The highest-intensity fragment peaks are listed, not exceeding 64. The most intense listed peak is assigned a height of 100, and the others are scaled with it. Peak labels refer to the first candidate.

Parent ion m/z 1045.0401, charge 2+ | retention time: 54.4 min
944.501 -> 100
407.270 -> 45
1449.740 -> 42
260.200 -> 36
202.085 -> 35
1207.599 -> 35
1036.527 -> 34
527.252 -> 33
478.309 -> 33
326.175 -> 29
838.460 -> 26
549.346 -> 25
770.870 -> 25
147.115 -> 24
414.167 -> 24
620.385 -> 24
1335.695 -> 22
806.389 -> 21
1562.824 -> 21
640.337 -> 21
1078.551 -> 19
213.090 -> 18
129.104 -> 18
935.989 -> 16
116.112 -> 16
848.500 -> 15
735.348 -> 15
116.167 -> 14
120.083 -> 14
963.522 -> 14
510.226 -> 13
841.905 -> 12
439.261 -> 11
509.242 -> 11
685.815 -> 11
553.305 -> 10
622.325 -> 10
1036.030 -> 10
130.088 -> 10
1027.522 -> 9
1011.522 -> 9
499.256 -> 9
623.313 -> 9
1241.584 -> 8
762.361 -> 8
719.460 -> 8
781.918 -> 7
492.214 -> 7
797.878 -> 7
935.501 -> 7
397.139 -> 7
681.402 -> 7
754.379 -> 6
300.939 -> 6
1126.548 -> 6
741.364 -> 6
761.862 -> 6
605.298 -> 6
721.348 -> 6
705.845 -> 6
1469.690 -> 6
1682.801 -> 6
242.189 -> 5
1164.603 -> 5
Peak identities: 120.083 is immonium F; 129.104 is y1-H2O; 130.088 is y1-NH3; 147.115 is y1; 202.085 is b2; 213.090 is internal PD; 242.189 is y2-H2O; 260.200 is y2; 326.175 is internal PDL; 397.139 is b4-NH3; 407.270 is y3; 414.167 is b4; 439.261 is internal PDLL; 478.309 is y4; 499.256 is a5; 509.242 is b5-H2O; 510.226 is b5-NH3; 527.252 is b5; 549.346 is y5; 553.305 is internal PDLLN; 620.385 is y6; 622.325 is b6-H2O; 623.313 is b6-NH3; 640.337 is b6; 681.402 is internal PDLLNK; 685.815 is b12(2+); 719.460 is y7; 735.348 is b13(2+); 754.379 is b7; 761.862 is b14-H2O(2+); 762.361 is b14-NH3(2+); 770.870 is b14(2+); 781.918 is y14(2+); 797.878 is b15-NH3(2+); 806.389 is b15(2+); 838.460 is y15(2+); 841.905 is b16(2+); 848.500 is y8; 935.501 is y17-H2O(2+); 935.989 is y17-NH3(2+); 944.501 is y17(2+); 963.522 is y9; 1011.522 is b9; 1036.030 is precursor-H2O(2+); 1036.527 is precursor-NH3(2+); 1078.551 is y10; 1126.548 is b10; 1207.599 is y11; 1241.584 is b11; 1335.695 is y12; 1449.740 is y13; 1469.690 is b13; 1562.824 is y14; 1682.801 is b16
First choice: SNPDLLNKEDDEVAAAFLK [99%]
Modifications: none; Theoretical neutral mass: 2088.0375 Da; Matched intensity: 92%; Bond coverage: 16 of 18; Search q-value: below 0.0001; Observed mass: 2088.066 Da; Order not fixed by the main ion series: S1-N2, P3-D4

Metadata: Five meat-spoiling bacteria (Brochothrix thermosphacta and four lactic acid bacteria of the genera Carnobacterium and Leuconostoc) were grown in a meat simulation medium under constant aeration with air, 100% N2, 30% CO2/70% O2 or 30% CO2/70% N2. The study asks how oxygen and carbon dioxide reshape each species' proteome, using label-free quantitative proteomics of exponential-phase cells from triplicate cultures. The sample: material: bacterial cells; medium: meat simulation medium; time: exponential growth phase. Protein cleavage by trypsin. Spectra were recorded on Q Exactive HF-X using HCD fragmentation.